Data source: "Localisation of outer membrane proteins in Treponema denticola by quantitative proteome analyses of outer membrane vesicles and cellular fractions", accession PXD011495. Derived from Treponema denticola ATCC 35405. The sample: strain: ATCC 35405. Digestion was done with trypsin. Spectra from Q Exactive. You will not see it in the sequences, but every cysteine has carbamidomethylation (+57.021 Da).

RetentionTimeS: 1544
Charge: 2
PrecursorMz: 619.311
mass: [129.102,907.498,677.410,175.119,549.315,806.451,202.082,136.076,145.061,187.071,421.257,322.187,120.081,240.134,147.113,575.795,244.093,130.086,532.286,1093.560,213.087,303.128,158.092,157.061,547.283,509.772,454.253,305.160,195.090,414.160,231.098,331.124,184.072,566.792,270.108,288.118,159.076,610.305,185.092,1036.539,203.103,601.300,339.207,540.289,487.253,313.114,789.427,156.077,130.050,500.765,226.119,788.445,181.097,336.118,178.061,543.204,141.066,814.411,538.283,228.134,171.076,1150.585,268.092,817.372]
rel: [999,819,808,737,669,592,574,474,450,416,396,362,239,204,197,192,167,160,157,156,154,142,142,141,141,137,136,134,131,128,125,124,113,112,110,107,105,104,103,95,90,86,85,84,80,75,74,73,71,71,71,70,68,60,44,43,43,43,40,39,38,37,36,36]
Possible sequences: {"SGGETEKQVFR": "99%"}
Modifications: none; Formula: C52H84N16O19; Intensity explained: 75%; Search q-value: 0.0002; From protein: Histidine--tRNA ligase (hisS, P60920); Position in protein: 58-68; Species: Treponema denticola; Observed mass: 1236.607 Da
Marked peaks: imm(F) 120.081, b_2 145.061, y_1-NH3 158.092, int(GE-CO) 159.076, y_1 175.119, b_3-H2O 184.072, int(GE) 187.071, b_3 202.082, int(ET-CO) 203.103, int(ET-H2O) 213.087, int(QV) 228.134, int(ET) 231.098, int(GGE) 244.093, int(GET-H2O) 270.108, int(GET) 288.118, a_4 303.128, y_2-NH3 305.160, b_4-H2O 313.114, y_2 322.187, b_4 331.124, y_5++ 339.207, b_5-H2O 414.160, y_3 421.257, y_7++ 454.253, int(TEKQ) 487.253, y_8-H2O++ 509.772, y_4-NH3 532.286, y_9-H2O++ 538.283, b_6-H2O 543.204, y_9++ 547.283, y_4 549.315, y_10-H2O++ 566.792, y_10++ 575.795, parent-H2O++ 610.305, y_5 677.410, y_6-H2O 788.445, y_6-NH3 789.427, y_6 806.451, b_8 817.372, y_7 907.498, y_8 1036.539, y_9 1093.560, y_10 1150.585